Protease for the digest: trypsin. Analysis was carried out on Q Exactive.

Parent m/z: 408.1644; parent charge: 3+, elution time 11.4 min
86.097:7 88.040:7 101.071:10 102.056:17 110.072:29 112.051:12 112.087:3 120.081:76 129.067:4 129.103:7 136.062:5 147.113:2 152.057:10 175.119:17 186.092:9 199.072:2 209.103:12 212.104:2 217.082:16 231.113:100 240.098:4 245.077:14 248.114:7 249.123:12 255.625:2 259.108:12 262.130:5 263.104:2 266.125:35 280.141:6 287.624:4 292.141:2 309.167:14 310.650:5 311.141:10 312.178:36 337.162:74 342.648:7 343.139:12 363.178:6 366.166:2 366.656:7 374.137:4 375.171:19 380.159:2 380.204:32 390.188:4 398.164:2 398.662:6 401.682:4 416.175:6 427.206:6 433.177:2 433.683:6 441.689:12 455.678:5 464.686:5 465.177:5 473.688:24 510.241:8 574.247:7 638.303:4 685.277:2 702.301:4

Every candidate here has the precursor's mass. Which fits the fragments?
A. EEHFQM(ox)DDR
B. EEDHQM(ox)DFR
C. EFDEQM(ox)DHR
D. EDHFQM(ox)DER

Candidate C: EFDEQM(ox)DHR. The counts of b and y ions that match are 1 for A, 1 for B, 8 for C and 2 for D.

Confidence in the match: confident, 99%
Peak assignments: 175.119 [y1], 312.178 [y2], 427.206 [y3], 574.247 [y4], 287.624 [y4^2], 702.301 [y5], 416.175 [y6^2], 473.688 [y7^2], 510.241 [y4-CH4SO], 255.625 [y4-CH4SO^2], 638.303 [y5-CH4SO], 685.277 [y5-NH3], 342.648 [y5-H2O^2], 343.139 [y5-NH3^2], 441.689 [y7-CH4SO^2], 464.686 [y7-H2O^2], 465.177 [y7-NH3^2], 259.108 [b2-H2O], 374.137 [b3-H2O], 102.056 [a1], 249.123 [a2], 88.040 [immonium D], 101.071 [immonium Q], 110.072 [immonium H], 112.087 [immonium R-NH3], 120.081 [immonium F]